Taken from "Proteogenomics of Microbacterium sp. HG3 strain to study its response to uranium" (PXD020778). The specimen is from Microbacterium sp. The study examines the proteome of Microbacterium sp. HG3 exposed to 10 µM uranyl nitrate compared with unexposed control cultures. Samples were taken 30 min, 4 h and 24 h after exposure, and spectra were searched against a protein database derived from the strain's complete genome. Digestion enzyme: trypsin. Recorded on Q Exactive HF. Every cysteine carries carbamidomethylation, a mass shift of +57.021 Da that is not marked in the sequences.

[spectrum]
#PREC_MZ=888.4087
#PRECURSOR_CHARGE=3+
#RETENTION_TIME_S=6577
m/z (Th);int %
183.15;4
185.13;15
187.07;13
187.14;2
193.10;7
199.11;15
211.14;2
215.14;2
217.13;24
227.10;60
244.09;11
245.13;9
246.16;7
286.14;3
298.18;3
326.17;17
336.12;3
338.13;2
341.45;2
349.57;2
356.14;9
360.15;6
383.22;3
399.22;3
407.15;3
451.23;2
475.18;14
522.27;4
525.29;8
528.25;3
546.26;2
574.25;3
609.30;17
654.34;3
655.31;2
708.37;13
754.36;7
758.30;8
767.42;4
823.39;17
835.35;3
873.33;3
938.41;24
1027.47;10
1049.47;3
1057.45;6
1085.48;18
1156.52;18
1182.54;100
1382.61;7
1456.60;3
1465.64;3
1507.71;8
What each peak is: b2 (185.13), PE-CO internal (199.11), PF-CO internal (217.13), PE internal (227.10), PF internal (245.13), AVD internal (286.14), PEV internal (326.17), PEE-H2O internal (338.13), PEE internal (356.14), PFD internal (360.15), b4 (399.22), y3 (451.23), PFDD internal (475.18), y4 (522.27), PFDDV internal (574.25), y5 (609.30), y6 (708.37), b7 (754.36), PEESWE internal (758.30), y7 (823.39), y8 (938.41), b9 (1027.47), y9 (1085.48), b10 (1156.52), y10 (1182.54), b12 (1382.61), y13 (1507.71)
Putative peptide: IAVDPEESWEPEVPFDDVSAFER
Certainty: confident, 99%
Molecular formula: C120H171N27O42 | Theoretical neutral mass: 2662.2075 Da | Explained intensity: 80% | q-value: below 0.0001 | Residues whose order the peaks leave open: I1-A2, V3-D4, P5-E7, S8-W9, P11-E12, F21-R23